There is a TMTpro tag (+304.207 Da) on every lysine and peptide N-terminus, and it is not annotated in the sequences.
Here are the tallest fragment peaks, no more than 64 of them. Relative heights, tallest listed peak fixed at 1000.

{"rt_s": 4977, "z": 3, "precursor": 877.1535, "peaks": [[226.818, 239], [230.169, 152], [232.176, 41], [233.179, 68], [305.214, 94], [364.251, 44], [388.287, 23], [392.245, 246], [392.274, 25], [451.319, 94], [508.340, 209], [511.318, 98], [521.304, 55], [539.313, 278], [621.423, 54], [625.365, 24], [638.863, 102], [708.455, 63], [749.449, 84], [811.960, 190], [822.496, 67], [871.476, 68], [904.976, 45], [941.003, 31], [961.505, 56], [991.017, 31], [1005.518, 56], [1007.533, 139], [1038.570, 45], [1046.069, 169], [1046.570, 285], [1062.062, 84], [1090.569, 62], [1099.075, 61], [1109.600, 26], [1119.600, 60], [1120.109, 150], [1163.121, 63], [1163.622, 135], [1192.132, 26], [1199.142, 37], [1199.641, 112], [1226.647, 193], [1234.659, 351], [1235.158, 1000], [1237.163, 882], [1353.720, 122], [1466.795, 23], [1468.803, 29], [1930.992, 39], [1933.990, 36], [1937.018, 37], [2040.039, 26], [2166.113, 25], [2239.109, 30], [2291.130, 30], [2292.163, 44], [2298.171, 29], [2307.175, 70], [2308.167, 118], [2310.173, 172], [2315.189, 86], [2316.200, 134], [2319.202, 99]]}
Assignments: 451.319: y1 +K; 508.340: y2 +G; 621.423: y3 +L; 708.455: y4 +S; 822.496: y5 +N; 1038.570: y7 +SE; 1109.600: y8 +A; 1353.720: y10 +PF; 811.960: y12++ +LR; 941.003: y14++ +EE; 1046.069: y16++ +PI; 1119.600: y17++ +F; 392.245: b1 +S; 539.313: b2 +F; 749.449: b4 +PI; 1007.533: b6 +EE; 638.863: b8++ +LR; 961.505: b14++; 521.304: b2-H2O; 364.251: a1; 511.318: a2; 871.476: precursor-NH3+++; 305.214: whole tag; 1046.570: y16++ isotope; 1120.109: y17++ isotope
Top candidate: SFPIEELRPFASENSLGK [99%]
Modifications: only the fixed ones; Molecular formula: C107[13C]14H191N25[15N]4O35; Bond coverage: 12 of 17; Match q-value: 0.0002; Protein match: Aspartate-semialdehyde dehydrogenase (asd, Q6MQI2); Location: 19-36; Organism: Bdellovibrio bacteriovorus; Order not shown by the fragments: P3-I4, L7-R8, P9-F10, S12-E13

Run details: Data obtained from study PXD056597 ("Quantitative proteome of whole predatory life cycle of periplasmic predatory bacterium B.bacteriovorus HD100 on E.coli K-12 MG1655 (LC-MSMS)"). The sample was obtained from Bdellovibrio bacteriovorus HD100. Sample conditions: strain: HD100 and K-12 MG1655; material: cell pellet; genotype: wild type; medium: Ca/HEPES buffer. The peptides result from digestion with trypsin. Run on Orbitrap Fusion Lumos.